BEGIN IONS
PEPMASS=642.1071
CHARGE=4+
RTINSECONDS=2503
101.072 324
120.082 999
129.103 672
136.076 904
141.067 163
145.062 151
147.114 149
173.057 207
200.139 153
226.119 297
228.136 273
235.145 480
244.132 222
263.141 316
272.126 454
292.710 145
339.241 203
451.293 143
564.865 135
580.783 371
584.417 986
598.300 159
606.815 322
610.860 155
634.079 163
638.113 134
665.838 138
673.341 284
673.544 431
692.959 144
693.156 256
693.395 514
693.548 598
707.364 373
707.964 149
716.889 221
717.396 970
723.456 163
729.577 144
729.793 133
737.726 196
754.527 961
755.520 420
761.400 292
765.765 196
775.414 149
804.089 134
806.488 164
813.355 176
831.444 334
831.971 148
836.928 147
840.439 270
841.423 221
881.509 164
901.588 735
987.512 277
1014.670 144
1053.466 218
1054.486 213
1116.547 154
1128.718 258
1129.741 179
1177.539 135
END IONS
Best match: DGVYNQKDAEGFINLFGLPLKVK
Probability: 0.90
Elemental formula: C119H185N29O34; Calculated monoisotopic mass: 2564.3639 Da; Mass error: +13.8 ppm; Explained intensity: 42%; Bond coverage: 10 of 22; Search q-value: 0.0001; Protein match: Argininosuccinate synthase (argG, A0A8S0VW08); Residues: 369-391; Protein's organism: Acididesulfobacillus acetoxydans
Peak annotations: 101.072 Imm-Q, 120.082 Imm-F, 129.103 y1-H2O, 136.076 Imm-Y, 145.062 a2, 147.114 y1, 173.057 b2, 244.132 a3, 272.126 b3, 292.710 y5++, 339.241 internal PLK, 451.293 y8++, 564.865 y10++, 584.417 y5, 723.456 y13++, 754.527 y7, 901.588 y8, 1014.670 y9, 1128.718 y10, 1177.539 b11

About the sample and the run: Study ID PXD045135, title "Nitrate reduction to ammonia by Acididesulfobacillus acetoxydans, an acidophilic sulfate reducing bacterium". This one is from Acididesulfobacillus acetoxydans. Experimental condition: strain: DSM 29876; material: cells; medium: anoxic basal medium with glycerol and yeast extract; time: mid-exponential phase; treatment: nitrate as electron acceptor (20 mM nitrate). The digestion used trypsin. MS/MS on Orbitrap Exploris 480, fragmentation by HCD.